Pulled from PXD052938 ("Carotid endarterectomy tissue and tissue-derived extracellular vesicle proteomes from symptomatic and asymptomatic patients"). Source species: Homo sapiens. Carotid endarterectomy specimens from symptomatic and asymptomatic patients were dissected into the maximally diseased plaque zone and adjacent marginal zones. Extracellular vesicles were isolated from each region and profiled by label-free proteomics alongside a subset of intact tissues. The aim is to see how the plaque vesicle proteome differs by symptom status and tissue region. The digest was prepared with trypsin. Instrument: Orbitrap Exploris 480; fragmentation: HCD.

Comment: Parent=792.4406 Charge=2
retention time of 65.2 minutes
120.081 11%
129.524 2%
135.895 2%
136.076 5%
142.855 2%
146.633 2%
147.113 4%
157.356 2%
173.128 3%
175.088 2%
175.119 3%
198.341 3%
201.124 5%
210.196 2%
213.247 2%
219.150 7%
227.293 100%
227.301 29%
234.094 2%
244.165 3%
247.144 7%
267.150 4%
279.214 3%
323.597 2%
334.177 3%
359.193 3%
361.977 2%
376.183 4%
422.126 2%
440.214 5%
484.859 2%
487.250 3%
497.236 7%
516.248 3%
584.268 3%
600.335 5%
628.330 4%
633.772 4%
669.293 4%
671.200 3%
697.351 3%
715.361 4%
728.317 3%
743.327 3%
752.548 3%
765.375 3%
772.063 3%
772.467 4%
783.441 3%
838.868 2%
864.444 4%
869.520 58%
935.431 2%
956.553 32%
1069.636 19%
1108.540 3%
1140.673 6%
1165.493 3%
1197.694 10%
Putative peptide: LGSEGALSPGGVASLLR
Probability: 90%
Next best: none found
Chemical formula: C68H118N20O23
Matched intensity: 36%
Cleavages seen: 7 of 16
Interpreted peaks: 175.119 y1; 772.467 y8; 869.520 y9; 956.553 y10; 1069.636 y11; 1140.673 y12; 1197.694 y13; 628.330 b7; 715.361 b8; 497.236 b6-H2O; 697.351 b8-H2O; 600.335 a7; 783.441 parent-H2O^2